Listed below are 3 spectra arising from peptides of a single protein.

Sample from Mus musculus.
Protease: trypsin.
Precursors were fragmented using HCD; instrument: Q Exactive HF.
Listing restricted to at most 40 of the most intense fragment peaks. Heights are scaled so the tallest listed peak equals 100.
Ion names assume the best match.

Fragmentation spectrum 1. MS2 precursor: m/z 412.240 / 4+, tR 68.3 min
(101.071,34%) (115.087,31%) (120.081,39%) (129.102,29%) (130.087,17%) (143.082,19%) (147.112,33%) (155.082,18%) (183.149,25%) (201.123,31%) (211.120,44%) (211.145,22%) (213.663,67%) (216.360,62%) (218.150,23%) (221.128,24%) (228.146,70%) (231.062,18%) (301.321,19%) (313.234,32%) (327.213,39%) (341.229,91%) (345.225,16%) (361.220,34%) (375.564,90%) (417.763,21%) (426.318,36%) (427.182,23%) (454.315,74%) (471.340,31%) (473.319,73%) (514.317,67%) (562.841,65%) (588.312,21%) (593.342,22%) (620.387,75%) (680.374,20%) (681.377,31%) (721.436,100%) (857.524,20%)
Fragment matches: y1 +K 147.112, y4 +GLR 473.319, y5 +F 620.387, y6 +T 721.436, y6^2 361.220, y7^2 +I 417.763, b2 +AR 228.146, b3 +L 341.229, b4 +L 454.315, y1-18 129.102, y1-17 130.087, b2-17 211.120, b6-17 680.374, a3 313.234, a4 426.318, int DD 231.062, int GLR 327.213, Q immonium 101.071, F immonium 120.081
Best hit: ARLLQDDITFGLRK (prob. 99%)

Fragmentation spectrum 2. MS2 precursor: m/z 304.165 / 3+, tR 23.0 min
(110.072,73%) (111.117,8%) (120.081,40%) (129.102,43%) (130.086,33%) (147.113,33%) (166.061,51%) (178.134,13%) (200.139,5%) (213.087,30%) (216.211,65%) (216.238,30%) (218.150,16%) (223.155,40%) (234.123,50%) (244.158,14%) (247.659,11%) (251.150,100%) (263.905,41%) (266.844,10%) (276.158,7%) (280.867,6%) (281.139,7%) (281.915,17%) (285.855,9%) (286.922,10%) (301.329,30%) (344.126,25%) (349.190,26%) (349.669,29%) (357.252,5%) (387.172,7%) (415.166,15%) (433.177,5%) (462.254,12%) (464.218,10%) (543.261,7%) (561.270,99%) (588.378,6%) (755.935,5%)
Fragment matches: y1 +K 147.113, y2 +A 218.150, y3 +M 349.190, y4 +D 464.218, y5 +P 561.270, y5^2 281.139, y6^2 +H 349.669, y1-18 129.102, y1-17 130.086, y2-18 200.139, y5-18 543.261, int PDM 344.126, int PDMA 415.166, H immonium 110.072
Best hit: VLHPDMAK (prob. 99%)

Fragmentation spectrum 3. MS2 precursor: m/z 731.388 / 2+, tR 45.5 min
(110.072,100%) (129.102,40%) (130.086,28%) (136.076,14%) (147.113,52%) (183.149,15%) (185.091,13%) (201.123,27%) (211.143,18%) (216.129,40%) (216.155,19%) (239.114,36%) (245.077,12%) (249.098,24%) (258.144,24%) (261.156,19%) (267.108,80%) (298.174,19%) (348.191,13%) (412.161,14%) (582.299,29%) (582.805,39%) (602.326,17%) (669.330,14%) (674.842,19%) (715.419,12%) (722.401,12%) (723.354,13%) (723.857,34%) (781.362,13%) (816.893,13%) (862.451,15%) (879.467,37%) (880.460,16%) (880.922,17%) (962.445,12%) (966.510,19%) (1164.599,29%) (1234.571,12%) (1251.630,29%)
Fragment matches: y1 +K 147.113, y2 +N 261.156, y3 +S 348.191, y5 +PH 582.299, y6 +S 669.330, y8 +PL 879.467, y11 +PTS 1164.599, y11^2 582.805, y12 +S 1251.630, y13^2 +P 674.842, b2 +LP 211.143, b3 +S 298.174, y1-18 129.102, y1-17 130.086, a2 183.149, int PS 185.091, int LS 201.123, H immonium 110.072
Best hit: LPSPTSPLSPHSNK (prob. 99%)

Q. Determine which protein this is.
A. Protein piccolo (Pclo, Q9QYX7).